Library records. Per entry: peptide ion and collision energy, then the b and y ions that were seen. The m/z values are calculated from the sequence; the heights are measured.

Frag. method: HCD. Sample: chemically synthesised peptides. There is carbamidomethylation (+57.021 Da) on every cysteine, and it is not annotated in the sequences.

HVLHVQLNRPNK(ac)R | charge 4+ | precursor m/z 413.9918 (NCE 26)
1. productMz=175.1190 | relInt=5.0 | ann=y(1)
2. productMz=237.1346 | relInt=11.0 | ann=b(2)
3. productMz=244.1424 | relInt=27.0 | ann=b(4)^2
4. productMz=293.6766 | relInt=4.0 | ann=b(5)^2
5. productMz=350.2187 | relInt=15.0 | ann=b(3)
6. productMz=357.7059 | relInt=8.0 | ann=b(6)^2
7. productMz=366.5491 | relInt=1.0 | ann=b(9)^3
8. productMz=389.5633 | relInt=7.0 | ann=y(9)^3
9. productMz=413.7357 | relInt=58.0 | ann=y(6)^2
10. productMz=435.2496 | relInt=22.0 | ann=y(10)^3
11. productMz=470.2778 | relInt=49.0 | ann=y(7)^2
12. productMz=471.2694 | relInt=12.0 | ann=b(8)^2
13. productMz=472.9443 | relInt=11.0 | ann=y(11)^3
14. productMz=487.2776 | relInt=31.0 | ann=b(4)
15. productMz=505.9671 | relInt=12.0 | ann=y(12)^3
16. productMz=534.3071 | relInt=100.0 | ann=y(8)^2
17. productMz=556.3202 | relInt=13.0 | ann=y(4)
18. productMz=583.8412 | relInt=46.0 | ann=y(9)^2
19. productMz=586.3460 | relInt=5.0 | ann=b(5)
20. productMz=652.3707 | relInt=6.0 | ann=y(10)^2
21. productMz=714.4045 | relInt=1.0 | ann=b(6)

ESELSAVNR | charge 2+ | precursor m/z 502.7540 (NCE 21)
1. productMz=175.1190 | relInt=3.0 | ann=y(1)
2. productMz=217.0819 | relInt=7.0 | ann=b(2)
3. productMz=273.6534 | relInt=1.0 | ann=y(5)^2
4. productMz=289.1619 | relInt=21.0 | ann=y(2)
5. productMz=330.1954 | relInt=5.0 | ann=y(6)^2
6. productMz=346.1245 | relInt=13.0 | ann=b(3)
7. productMz=388.2303 | relInt=25.0 | ann=y(3)
8. productMz=394.7167 | relInt=3.0 | ann=y(7)^2
9. productMz=438.2327 | relInt=2.0 | ann=y(8)^2
10. productMz=459.2086 | relInt=4.0 | ann=b(4)
11. productMz=459.2674 | relInt=41.0 | ann=y(4)
12. productMz=546.2994 | relInt=100.0 | ann=y(5)
13. productMz=659.3835 | relInt=26.0 | ann=y(6)
14. productMz=788.4261 | relInt=12.0 | ann=y(7)
15. productMz=875.4581 | relInt=2.0 | ann=y(8)

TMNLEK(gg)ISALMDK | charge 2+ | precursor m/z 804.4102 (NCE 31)
1. productMz=147.1128 | relInt=19.0 | ann=y(1)
2. productMz=233.0954 | relInt=44.0 | ann=b(2)
3. productMz=262.1397 | relInt=45.0 | ann=y(2)
4. productMz=347.1384 | relInt=66.0 | ann=b(3)
5. productMz=393.1802 | relInt=39.0 | ann=y(3)
6. productMz=460.2224 | relInt=19.0 | ann=b(4)
7. productMz=506.2643 | relInt=28.0 | ann=y(4)
8. productMz=510.2813 | relInt=6.0 | ann=y(8)^2
9. productMz=574.8026 | relInt=10.0 | ann=y(9)^2
10. productMz=577.3014 | relInt=31.0 | ann=y(5)
11. productMz=589.2650 | relInt=10.0 | ann=b(5)
12. productMz=631.3447 | relInt=25.0 | ann=y(10)^2
13. productMz=664.3334 | relInt=100.0 | ann=y(6)
14. productMz=688.3661 | relInt=46.0 | ann=y(11)^2
15. productMz=753.8864 | relInt=15.0 | ann=y(12)^2
16. productMz=777.4175 | relInt=77.0 | ann=y(7)
17. productMz=831.4029 | relInt=18.0 | ann=b(6)
18. productMz=944.4870 | relInt=13.0 | ann=b(7)
19. productMz=1019.5554 | relInt=75.0 | ann=y(8)
20. productMz=1031.5190 | relInt=5.0 | ann=b(8)
21. productMz=1148.5980 | relInt=86.0 | ann=y(9)
22. productMz=1215.6401 | relInt=7.0 | ann=b(10)
23. productMz=1261.6820 | relInt=34.0 | ann=y(10)
24. productMz=1375.7250 | relInt=36.0 | ann=y(11)

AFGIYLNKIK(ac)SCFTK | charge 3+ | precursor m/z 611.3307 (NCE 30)
1. productMz=147.1128 | relInt=5.0 | ann=y(1)
2. productMz=219.1128 | relInt=28.0 | ann=b(2)
3. productMz=248.1605 | relInt=6.0 | ann=y(2)
4. productMz=276.1343 | relInt=31.0 | ann=b(3)
5. productMz=389.2183 | relInt=3.0 | ann=b(4)
6. productMz=395.2289 | relInt=3.0 | ann=y(3)
7. productMz=527.2917 | relInt=5.0 | ann=y(8)^2
8. productMz=552.2817 | relInt=2.0 | ann=b(5)
9. productMz=555.2595 | relInt=3.0 | ann=y(4)
10. productMz=584.3132 | relInt=19.0 | ann=y(9)^2
11. productMz=640.8552 | relInt=23.0 | ann=y(10)^2
12. productMz=642.2916 | relInt=15.0 | ann=y(5)
13. productMz=722.3868 | relInt=86.0 | ann=y(11)^2
14. productMz=778.9289 | relInt=11.0 | ann=y(12)^2
15. productMz=807.4396 | relInt=100.0 | ann=y(13)^2
16. productMz=812.3971 | relInt=20.0 | ann=y(6)
17. productMz=880.9738 | relInt=6.0 | ann=y(14)^2
18. productMz=925.4811 | relInt=17.0 | ann=y(7)
19. productMz=1053.5762 | relInt=7.0 | ann=y(8)
20. productMz=1167.6190 | relInt=10.0 | ann=y(9)
21. productMz=1280.7031 | relInt=3.0 | ann=y(10)

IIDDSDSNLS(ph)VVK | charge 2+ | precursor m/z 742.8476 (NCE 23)
1. productMz=147.1128 | relInt=10.0 | ann=y(1)
2. productMz=227.1754 | relInt=46.0 | ann=b(2)
3. productMz=246.1812 | relInt=5.0 | ann=y(2)
4. productMz=342.2024 | relInt=14.0 | ann=b(3)
5. productMz=457.2293 | relInt=10.0 | ann=b(4)
6. productMz=512.2480 | relInt=8.0 | ann=y(4)
7. productMz=544.2613 | relInt=6.0 | ann=b(5)
8. productMz=629.7635 | relInt=6.0 | ann=y(11)^2
9. productMz=659.2883 | relInt=7.0 | ann=b(6)
10. productMz=686.3056 | relInt=15.0 | ann=y(12)^2
11. productMz=739.3750 | relInt=5.0 | ann=y(6)
12. productMz=826.4070 | relInt=12.0 | ann=y(7)
13. productMz=941.4340 | relInt=12.0 | ann=y(8)
14. productMz=973.4473 | relInt=4.0 | ann=b(9)
15. productMz=1028.4659 | relInt=15.0 | ann=y(9)
16. productMz=1143.4929 | relInt=18.0 | ann=y(10)
17. productMz=1258.5199 | relInt=100.0 | ann=y(11)
18. productMz=1338.5825 | relInt=4.0 | ann=b(12)
19. productMz=1371.6039 | relInt=5.0 | ann=y(12)

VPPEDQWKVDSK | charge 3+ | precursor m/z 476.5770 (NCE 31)
1. productMz=147.1128 | relInt=8.0 | ann=y(1)
2. productMz=197.1284 | relInt=17.0 | ann=b(2)
3. productMz=234.1448 | relInt=55.0 | ann=y(2)
4. productMz=349.1718 | relInt=9.0 | ann=y(3)
5. productMz=445.7402 | relInt=2.0 | ann=y(7)^2
6. productMz=448.2402 | relInt=11.0 | ann=y(4)
7. productMz=490.7455 | relInt=3.0 | ann=b(8)^2
8. productMz=503.2536 | relInt=4.0 | ann=y(8)^2
9. productMz=567.7749 | relInt=6.0 | ann=y(9)^2
10. productMz=576.3351 | relInt=7.0 | ann=y(5)
11. productMz=616.3013 | relInt=100.0 | ann=y(10)^2
12. productMz=664.8277 | relInt=33.0 | ann=y(11)^2
13. productMz=666.3093 | relInt=2.0 | ann=b(6)
14. productMz=762.4145 | relInt=6.0 | ann=y(6)
15. productMz=890.4730 | relInt=3.0 | ann=y(7)
16. productMz=1005.5000 | relInt=11.0 | ann=y(8)
17. productMz=1134.5426 | relInt=6.0 | ann=y(9)